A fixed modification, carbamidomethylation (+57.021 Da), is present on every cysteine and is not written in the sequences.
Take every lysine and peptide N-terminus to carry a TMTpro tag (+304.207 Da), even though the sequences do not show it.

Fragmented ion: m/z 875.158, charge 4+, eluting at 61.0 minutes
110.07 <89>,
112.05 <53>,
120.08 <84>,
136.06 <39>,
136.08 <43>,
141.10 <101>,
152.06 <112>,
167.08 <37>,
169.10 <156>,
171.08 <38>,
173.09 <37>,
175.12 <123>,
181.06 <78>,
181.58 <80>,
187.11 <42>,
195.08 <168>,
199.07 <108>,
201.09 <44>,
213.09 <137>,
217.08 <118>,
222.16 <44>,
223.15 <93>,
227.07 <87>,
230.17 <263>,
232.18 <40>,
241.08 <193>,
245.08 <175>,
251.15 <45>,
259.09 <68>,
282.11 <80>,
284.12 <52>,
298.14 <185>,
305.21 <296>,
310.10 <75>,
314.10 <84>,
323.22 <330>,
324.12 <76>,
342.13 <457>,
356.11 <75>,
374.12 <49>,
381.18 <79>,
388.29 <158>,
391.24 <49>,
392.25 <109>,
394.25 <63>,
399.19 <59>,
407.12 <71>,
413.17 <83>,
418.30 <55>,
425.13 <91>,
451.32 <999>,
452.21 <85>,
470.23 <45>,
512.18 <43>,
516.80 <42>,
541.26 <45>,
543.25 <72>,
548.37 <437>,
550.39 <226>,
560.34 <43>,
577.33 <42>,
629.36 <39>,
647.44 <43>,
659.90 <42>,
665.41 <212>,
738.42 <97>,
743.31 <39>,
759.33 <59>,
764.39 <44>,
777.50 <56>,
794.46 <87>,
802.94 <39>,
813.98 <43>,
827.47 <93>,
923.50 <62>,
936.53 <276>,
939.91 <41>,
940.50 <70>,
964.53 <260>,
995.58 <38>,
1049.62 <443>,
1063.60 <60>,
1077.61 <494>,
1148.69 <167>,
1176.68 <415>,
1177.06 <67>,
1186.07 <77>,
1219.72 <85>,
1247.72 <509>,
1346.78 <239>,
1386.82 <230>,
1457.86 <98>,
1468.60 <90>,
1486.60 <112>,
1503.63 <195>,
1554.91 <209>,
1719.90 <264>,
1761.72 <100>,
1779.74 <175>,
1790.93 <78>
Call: HISGQHLVAVEEDAES[Phospho]EDEDEEDVK [98%]
Formula: C131[13C]14H228N33[15N]4O60P | Monoisotopic mass: 3496.6016 Da | Bonds covered: 15 of 24 | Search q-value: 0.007 | Protein: Nucleophosmin (Npm1, Q61937) | Measured neutral mass: 3496.603 Da | Specificity: one end was not made by the enzyme | Order not shown by the fragments: H1-Q5, E15-D20
Interpreted peaks:
110.07	imm(H)
305.21	intact tag
356.11	internal EED-H2O
374.12	internal EED
451.32	y1
550.39	y2
665.41	y3
738.42	b11^2
794.46	y4
802.94	b12^2
827.47	b5
923.50	y5
936.53	a6
964.53	b6
1049.62	a7
1077.61	b7
1148.69	a8
1176.68	b8
1219.72	a9
1247.72	b9
1346.78	b10
1719.90	b13
1790.93	b14

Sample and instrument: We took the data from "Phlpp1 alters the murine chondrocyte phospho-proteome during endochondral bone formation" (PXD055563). Taxon: Mus musculus. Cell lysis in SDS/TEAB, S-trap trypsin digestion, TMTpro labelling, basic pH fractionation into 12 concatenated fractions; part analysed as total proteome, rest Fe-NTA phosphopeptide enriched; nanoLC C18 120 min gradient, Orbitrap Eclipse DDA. Proteins were proteolysed with trypsin.